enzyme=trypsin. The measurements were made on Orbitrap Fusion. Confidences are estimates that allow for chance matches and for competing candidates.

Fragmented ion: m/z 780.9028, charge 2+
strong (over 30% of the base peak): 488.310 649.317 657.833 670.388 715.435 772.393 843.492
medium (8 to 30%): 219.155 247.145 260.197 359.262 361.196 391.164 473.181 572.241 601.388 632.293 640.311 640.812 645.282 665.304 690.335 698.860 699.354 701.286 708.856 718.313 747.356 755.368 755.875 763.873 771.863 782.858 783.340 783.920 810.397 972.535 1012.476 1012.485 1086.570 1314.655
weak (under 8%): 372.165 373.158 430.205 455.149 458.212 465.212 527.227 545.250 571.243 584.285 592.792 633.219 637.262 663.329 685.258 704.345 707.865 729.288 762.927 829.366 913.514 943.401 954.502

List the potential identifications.
FVNNNEQNLEVLK (firm)

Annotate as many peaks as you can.
| m/z | ion |
|---|---|
| 772.393 | prec-NH3^2 |
| 657.833 | y11^2 |
| 488.310 | y4 |
| 843.492 | y7 |
| 649.317 | y11-NH3^2 |
| 715.435 | y6 |
| 972.535 | y8 |
| 601.388 | y5 |
| 1086.570 | y9 |
| 260.197 | y2 |
| 701.286 | b6-NH3 |
| 718.313 | b6 |
| 359.262 | y3 |
| 247.145 | b2 |
| 572.241 | b5-NH3 |
| 1314.655 | y11 |
| 698.860 | y12-NH3^2 |
| 458.212 | b4-NH3 |
| 943.401 | b8-NH3 |

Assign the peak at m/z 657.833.
m/z 657.833, ion y11^2, the last 11 residues (NNNEQNLEVLK), charge 2+.

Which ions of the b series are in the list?
b2 and b6.

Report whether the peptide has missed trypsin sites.
Missed sites: 0.